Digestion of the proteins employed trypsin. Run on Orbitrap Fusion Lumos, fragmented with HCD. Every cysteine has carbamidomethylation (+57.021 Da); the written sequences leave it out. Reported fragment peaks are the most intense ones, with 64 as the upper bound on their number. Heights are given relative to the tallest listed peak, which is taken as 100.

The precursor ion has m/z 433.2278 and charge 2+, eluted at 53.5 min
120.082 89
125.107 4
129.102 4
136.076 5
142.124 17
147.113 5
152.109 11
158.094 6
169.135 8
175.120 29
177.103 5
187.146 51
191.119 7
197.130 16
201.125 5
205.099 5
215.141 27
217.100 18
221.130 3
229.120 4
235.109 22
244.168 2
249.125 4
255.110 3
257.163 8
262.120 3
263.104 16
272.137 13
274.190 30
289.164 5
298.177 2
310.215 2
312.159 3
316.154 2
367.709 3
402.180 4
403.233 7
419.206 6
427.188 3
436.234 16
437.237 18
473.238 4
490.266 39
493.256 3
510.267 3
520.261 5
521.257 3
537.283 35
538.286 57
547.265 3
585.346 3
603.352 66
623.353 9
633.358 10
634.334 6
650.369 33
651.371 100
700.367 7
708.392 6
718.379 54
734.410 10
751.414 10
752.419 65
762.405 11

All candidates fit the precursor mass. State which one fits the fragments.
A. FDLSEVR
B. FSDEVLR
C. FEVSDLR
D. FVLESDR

A
The b and y ions that match come to 7 for A, 3 for B, 4 for C and 2 for D.

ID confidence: 0.99
Peak assignments: immonium F = 120.08 | y1-17 = 158.09 | y1 = 175.12 | a2 = 235.11 | y2-17 = 257.16 | b2 = 263.10 | y2 = 274.19 | internal-DLS = 316.15 | y3 = 403.23 | y4-17 = 473.24 | y4 = 490.27 | y5-18 = 585.35 | y5 = 603.35 | y6-18 = 700.37 | y6 = 718.38